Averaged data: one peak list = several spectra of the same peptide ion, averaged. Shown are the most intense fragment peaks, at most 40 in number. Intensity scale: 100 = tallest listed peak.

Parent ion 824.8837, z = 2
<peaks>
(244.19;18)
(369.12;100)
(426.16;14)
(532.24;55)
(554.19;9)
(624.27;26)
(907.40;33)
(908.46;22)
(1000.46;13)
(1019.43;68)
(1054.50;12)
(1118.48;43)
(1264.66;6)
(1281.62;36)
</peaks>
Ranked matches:
- Q[Gln->pyro-Glu]TGVYVQDQAQWDK (about even)
Matched peaks: b4 369.12; b5 532.24; y2-H2O 244.19; y8-H2O 1000.46

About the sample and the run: The specimen is from Escherichia coli. Peptides were fragmented with HCD. Low-resolution MS/MS; allow 0.5 m/z on fragment masses.